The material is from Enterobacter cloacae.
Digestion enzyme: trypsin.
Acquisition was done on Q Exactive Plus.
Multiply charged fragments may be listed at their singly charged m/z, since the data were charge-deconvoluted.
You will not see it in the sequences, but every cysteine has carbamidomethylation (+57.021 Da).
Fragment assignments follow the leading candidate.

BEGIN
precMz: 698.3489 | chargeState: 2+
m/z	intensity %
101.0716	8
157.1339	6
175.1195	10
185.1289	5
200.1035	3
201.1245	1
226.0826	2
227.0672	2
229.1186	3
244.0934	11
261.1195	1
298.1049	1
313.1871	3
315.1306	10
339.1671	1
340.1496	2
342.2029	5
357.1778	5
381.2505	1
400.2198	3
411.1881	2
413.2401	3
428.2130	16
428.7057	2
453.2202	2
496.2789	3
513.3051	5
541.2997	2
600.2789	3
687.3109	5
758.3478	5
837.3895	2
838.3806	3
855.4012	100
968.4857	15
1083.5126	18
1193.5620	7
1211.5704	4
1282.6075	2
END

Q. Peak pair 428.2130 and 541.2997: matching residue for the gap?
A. Gap: 113.0867 | Match: leucine or isoleucine (L/I) | Residue mass: 113.0841

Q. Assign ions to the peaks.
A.
855.4012: y(7)
1083.5126: y(9)
428.2130: b(4)
968.4857: y(8)
244.0934: internal QD
315.1306: internal AQD
175.1195: y(1)
101.0716: Imm-Q
1193.5620: y(10)-H2O
157.1339: a(2)
513.3051: a(5)
185.1289: b(2)
687.3109: y(5)
758.3478: y(6)
357.1778: internal QDL
1211.5704: y(10)
313.1871: b(3)
229.1186: internal DL
200.1035: internal AQ
838.3806: y(7)-NH3
600.2789: y(4)
400.2198: a(4)
837.3895: y(7)-H2O
541.2997: b(5)
1282.6075: y(11)
411.1881: b(4)-NH3
201.1245: internal DL-CO

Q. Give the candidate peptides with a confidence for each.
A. LAQDLPASFYDR (prob. 0.99)

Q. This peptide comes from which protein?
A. Oxidoreductase (HWQ14_07395, A0A7H8UCG1), residues 282 to 293.

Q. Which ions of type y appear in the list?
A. y1, y4, y5, y6, y7, y8, y9, y10 and y11.

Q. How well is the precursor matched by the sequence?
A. The expected m/z is 698.3488, making the error +0.2 ppm.

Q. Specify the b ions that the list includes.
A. b2, b3, b4 and b5.